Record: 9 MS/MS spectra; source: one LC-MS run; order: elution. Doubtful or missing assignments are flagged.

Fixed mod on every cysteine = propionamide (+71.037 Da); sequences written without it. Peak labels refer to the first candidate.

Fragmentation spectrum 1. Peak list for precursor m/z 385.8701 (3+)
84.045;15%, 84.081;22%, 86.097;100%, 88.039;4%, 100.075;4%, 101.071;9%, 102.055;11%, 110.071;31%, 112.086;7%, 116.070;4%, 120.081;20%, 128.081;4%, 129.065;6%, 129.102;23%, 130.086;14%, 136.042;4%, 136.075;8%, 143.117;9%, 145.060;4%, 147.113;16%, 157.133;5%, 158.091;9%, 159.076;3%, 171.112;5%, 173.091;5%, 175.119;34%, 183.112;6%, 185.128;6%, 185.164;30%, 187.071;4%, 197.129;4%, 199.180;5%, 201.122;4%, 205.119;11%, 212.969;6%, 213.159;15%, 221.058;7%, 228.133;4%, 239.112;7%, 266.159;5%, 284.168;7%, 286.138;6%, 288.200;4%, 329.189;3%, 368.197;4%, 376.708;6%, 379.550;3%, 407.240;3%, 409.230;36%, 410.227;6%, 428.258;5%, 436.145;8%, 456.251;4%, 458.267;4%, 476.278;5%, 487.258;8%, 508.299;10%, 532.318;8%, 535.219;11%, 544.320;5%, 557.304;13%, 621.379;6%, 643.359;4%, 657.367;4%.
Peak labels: y1 +R = 175.119, y3 +PH = 409.230, y3^2 = 205.119, y4 +V = 508.299, y5 +I = 621.379, b2 +M[Dioxidation]G = 221.058, b4 +SQ = 436.145, b5 +V = 535.219, y1-17 = 158.091, a1 = 136.042, internal-GS = 145.060, internal-VI-28 = 185.164, internal-VP = 197.129, internal-VI = 213.159, internal-QV = 228.133, imm Q-17 = 84.045, imm L/I = 86.097, imm Q = 101.071, imm H = 110.071, imm R-17 = 112.086
Putative IDs:
#1 M[Dioxidation]GSQVIVPHR	probable
Modifications: dioxidation on M1 | Share of listed intensity explained: 54%

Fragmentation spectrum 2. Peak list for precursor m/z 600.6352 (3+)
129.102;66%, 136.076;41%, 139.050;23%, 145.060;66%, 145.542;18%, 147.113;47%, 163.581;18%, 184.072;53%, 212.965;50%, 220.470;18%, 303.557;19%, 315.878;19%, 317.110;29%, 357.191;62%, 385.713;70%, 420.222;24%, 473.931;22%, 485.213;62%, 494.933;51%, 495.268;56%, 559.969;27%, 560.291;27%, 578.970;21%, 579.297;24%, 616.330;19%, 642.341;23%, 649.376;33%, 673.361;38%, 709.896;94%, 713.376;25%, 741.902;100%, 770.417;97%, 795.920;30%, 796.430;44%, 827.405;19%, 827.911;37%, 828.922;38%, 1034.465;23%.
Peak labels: y1 +K = 147.113, y3 +SW = 420.222, y6 +GPV = 673.361, y7 +P = 770.417, y7^2 = 385.713, y13^2 = 741.902, y15^2 +GD = 827.911, b2 +GS = 145.060, b4 +GD = 317.110, y1-18 = 129.102, y13-64^2 = 709.896, y15-64^2 = 795.920, b3-18 = 184.072, parent-64^3 = 578.970, internal-PM[Oxidation]RPSK = 713.376
Putative IDs:
#1 GSGDPM[Oxidation]RPSKPGPVSWK picked at isotope +1	likely

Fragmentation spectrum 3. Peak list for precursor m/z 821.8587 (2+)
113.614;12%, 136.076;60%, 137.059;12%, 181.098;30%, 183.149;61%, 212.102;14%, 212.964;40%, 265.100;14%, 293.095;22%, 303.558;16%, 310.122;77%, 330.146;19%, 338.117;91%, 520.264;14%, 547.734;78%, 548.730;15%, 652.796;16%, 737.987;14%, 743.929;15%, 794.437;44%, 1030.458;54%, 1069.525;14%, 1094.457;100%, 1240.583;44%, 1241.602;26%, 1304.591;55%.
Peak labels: y9 = 1094.457, y9^2 = 547.734, y11 +PI = 1304.591, y11^2 = 652.796, b2 +YC = 338.117, y9-64 = 1030.458, a2 = 310.122, imm Y = 136.076
Putative IDs:
#1 YCPIPDM[Oxidation]LCESGR picked at isotope +1	possible

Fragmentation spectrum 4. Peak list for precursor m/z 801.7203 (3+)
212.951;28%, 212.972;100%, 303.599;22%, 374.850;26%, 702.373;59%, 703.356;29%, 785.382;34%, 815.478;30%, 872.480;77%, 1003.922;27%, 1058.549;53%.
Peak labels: y7 = 702.373, y8 +I = 815.478, y9 +G = 872.480, y11 +GE = 1058.549
Putative IDs:
#1 GALAGSSM[Oxidation]PADADLAGEGISVNTGPK picked at isotope +1	possible

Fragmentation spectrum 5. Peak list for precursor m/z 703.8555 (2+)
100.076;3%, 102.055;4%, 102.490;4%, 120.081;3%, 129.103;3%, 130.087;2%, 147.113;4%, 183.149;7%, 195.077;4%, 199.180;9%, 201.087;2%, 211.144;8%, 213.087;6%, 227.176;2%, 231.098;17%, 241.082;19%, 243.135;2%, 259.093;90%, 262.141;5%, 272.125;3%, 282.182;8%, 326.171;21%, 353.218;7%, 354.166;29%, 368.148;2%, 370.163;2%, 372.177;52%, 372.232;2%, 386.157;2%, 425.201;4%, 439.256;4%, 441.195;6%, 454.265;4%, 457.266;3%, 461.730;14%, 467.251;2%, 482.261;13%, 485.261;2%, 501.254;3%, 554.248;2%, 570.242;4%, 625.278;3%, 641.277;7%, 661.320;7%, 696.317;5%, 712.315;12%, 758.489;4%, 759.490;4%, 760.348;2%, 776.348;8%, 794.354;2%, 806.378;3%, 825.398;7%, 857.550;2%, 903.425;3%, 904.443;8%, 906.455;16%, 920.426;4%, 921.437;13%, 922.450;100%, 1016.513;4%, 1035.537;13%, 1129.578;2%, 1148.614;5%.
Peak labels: none made
Putative IDs: unknown

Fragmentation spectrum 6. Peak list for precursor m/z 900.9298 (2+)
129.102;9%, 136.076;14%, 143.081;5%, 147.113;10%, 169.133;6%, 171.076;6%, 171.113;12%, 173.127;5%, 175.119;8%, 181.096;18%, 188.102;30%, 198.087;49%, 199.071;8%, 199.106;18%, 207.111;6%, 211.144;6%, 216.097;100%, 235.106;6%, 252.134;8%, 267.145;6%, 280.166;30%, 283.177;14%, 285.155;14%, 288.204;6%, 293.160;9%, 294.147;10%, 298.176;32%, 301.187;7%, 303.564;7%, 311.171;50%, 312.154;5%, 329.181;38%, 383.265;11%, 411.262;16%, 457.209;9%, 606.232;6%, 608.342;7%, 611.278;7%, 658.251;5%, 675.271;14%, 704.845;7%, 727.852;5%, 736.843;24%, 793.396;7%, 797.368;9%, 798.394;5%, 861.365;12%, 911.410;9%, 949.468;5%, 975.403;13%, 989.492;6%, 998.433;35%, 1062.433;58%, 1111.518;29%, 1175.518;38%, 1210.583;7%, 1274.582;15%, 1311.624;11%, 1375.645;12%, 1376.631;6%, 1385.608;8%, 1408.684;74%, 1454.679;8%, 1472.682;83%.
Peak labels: y1 +K = 147.113, y2 +M[Oxidation] = 294.147, y3 +Y = 457.209, y4 +W[Dioxidation] = 675.271, y5 +W = 861.365, y6 +N = 975.403, y7 +S = 1062.433, y8 +I = 1175.518, y9 +V = 1274.582, y10 +T = 1375.645, y11 +P = 1472.682, y11^2 = 736.843, y12^2 +L = 793.396, b2 +NT = 216.097, b3 +L = 329.181, y1-18 = 129.102, y4-64 = 611.278, y4-17 = 658.251, y7-64 = 998.433, y8-64 = 1111.518, y9-64 = 1210.583, y11-64 = 1408.684, y11-18 = 1454.679, y11-64^2 = 704.845, b2-18 = 198.087, b2-17 = 199.071, b3-18 = 311.171, b3-17 = 312.154, b6-18 = 608.342, a2 = 188.102, a3 = 301.187, internal-PT-28 = 171.113, internal-PT-18 = 181.096, internal-PT = 199.106, internal-LP = 211.144, internal-PTV-18 = 280.166, internal-PTV = 298.176, internal-LPTV = 411.262, internal-SNWW[Dioxidation] = 606.232, imm Y = 136.076
Putative IDs:
#1 NTLPTVISNWW[Dioxidation]YM[Oxidation]K	probable
Modifications: dioxidation on W11 and oxidation on M13 | Share of listed intensity explained: 84%

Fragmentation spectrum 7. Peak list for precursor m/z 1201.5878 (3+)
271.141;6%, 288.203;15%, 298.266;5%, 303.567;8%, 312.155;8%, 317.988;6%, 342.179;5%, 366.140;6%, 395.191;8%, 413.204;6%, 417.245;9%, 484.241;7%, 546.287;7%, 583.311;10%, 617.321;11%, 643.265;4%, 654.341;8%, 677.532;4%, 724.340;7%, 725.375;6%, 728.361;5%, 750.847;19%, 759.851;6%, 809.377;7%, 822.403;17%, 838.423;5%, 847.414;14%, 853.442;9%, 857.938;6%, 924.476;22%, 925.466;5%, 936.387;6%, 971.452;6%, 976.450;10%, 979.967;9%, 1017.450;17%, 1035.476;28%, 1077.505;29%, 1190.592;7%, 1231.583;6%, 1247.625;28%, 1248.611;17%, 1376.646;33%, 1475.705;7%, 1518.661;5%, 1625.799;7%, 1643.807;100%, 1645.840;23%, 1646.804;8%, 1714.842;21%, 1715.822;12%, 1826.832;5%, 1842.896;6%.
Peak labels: y2 +LR = 288.203, y3 +E = 417.245, y4 +E = 546.287, y5 +A = 617.321, y7 +TE = 847.414, y8 +E = 976.450, y9 +T = 1077.505, y10 +L = 1190.592, y11 +G = 1247.625, y12 +E = 1376.646, y13 +V = 1475.705, y15 +PA = 1643.807, y15^2 = 822.403, y16 +A = 1714.842, y16^2 = 857.938, y17 +Q = 1842.896, b9 = 936.387, b10 +V = 1035.476, b12 +PV = 1231.583, y6-18 = 728.361, y15-18 = 1625.799, b10-18 = 1017.450, internal-AAQ = 271.141, internal-DVP = 312.155, internal-AAQA = 342.179, internal-TDVP = 413.204, internal-PVDTA = 484.241
Putative IDs:
#1 GLLSDSM[Oxidation]TDVPVDTAVAAQAPAVEGLTETEAEELR picked at isotope +1	confident
Modifications: oxidation on M7 | Share of listed intensity explained: 65%

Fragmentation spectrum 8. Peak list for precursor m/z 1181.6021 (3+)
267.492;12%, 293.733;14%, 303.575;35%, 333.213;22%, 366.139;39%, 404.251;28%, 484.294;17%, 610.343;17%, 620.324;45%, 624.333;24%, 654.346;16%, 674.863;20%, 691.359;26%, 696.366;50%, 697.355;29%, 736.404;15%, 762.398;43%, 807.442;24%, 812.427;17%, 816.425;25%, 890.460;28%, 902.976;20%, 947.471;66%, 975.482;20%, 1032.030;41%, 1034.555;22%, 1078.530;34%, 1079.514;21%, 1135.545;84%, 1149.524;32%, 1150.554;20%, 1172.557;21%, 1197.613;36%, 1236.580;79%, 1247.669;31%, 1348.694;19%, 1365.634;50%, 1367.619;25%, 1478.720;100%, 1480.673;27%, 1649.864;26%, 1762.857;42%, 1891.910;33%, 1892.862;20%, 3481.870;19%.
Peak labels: y3 +SVK = 333.213, y4 +A = 404.251, y6 +SE = 620.324, y7 +A = 691.359, y8 +A = 762.398, y9 +Q = 890.460, y10 +G = 947.471, y11 +M = 1078.530, y12 +G = 1135.545, y13 +T = 1236.580, y14 +E = 1365.634, y15 +L = 1478.720, y18 +GNI = 1762.857, y19 +E = 1891.910, b7 = 696.366, b11 = 1034.555, b13 +NV = 1247.669, b13^2 = 624.333, b14^2 +T = 674.863, b17 +TTV = 1649.864, b20^2 +EGN = 975.482, b21^2 +I = 1032.030
Putative IDs:
#1 KPSQPASPGLANVTTTVEGNILETGMGQAASEASVK picked at isotope +2	confident
Modifications: none | Share of listed intensity explained: 64%

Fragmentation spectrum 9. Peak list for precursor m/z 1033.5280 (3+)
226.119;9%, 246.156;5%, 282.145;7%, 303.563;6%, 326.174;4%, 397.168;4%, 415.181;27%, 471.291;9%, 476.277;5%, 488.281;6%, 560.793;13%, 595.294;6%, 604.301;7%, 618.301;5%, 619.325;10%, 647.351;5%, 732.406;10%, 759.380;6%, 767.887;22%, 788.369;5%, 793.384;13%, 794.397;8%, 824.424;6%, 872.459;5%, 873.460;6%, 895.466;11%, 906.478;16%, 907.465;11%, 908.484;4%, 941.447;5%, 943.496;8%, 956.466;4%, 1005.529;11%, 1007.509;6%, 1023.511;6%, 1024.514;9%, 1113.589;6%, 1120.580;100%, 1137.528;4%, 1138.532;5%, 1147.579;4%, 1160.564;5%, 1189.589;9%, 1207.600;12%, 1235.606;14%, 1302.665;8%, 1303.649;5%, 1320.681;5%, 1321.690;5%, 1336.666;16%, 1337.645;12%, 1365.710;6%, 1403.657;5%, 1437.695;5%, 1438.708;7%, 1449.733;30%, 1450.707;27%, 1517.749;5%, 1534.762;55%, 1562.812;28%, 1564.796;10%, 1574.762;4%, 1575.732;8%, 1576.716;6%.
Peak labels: y2 +AR = 246.156, y4 +EL = 488.281, y5 +M = 619.325, y6 +L = 732.406, y7 +Y = 895.466, y8 +Q = 1023.511, y10 +DP = 1235.606, y10^2 = 618.301, y11 +T = 1336.666, y12 +T = 1437.695, y13 +P = 1534.762, y13^2 = 767.887, y14^2 +L = 824.424, b7 = 793.384, b8 +I = 906.478, b9 +V = 1005.529, b10 +D = 1120.580, b10^2 = 560.793, b11 +S = 1207.600, b11^2 = 604.301, b12 +L = 1320.681, b13 +E = 1449.733, b14 +L = 1562.812, y13-17 = 1517.749, y13-17^2 = 759.380, b11-18 = 1189.589, b11-18^2 = 595.294, b12-18 = 1302.665, b12-17 = 1303.649, b16-17^2 = 872.459, internal-PQ = 226.119, internal-PTTD = 415.181, y8+i = 1024.514, b12+i = 1321.690, y12+i = 1438.708
Putative IDs:
#1 LAQDDLHIVDSLELPTTDPQYLMELAR picked at isotope +2	confident
Modifications: none | Share of listed intensity explained: 72%

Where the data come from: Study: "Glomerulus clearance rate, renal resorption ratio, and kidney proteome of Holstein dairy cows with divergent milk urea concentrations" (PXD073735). The sample originates from Bos taurus. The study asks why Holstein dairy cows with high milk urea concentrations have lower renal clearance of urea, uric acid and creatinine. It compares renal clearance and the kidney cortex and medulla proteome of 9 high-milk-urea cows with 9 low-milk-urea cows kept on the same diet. Sample details: strain: German Holstein; material: kidney cortex and medulla; medium: total mixed ration, 15% crude protein. The protease used was trypsin. Mass spectrometer: Q Exactive HF.